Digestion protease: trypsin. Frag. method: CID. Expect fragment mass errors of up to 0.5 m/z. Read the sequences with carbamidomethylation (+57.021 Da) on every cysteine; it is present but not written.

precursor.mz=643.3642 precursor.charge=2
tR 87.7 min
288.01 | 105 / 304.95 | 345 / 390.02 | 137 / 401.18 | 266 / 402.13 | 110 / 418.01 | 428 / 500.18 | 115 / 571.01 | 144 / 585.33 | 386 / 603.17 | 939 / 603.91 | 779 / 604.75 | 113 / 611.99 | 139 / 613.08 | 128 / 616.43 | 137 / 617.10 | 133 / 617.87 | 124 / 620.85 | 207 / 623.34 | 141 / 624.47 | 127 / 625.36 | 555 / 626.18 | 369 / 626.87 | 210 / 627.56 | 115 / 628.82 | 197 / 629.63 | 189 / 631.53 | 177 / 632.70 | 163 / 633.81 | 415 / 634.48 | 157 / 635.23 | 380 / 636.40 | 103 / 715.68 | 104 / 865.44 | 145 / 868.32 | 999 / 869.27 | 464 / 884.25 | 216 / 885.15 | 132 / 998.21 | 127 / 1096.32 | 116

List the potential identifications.
(ac)-M(ox)DLPSLAVILR - 99%

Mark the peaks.
mz,ion
288.01,y(2)
304.95,b(2)
390.02,a(3)
401.18,y(3)
418.01,b(3)
500.18,y(4)
634.48,parent-H2O++
635.23,parent-NH3++
868.32,y(8)
869.27,y(8) M+1

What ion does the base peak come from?
The peak at m/z 868.32 belongs to y(8), i.e. the last 8 residues (PSLAVILR), charge 1+.

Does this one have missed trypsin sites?
No missed sites.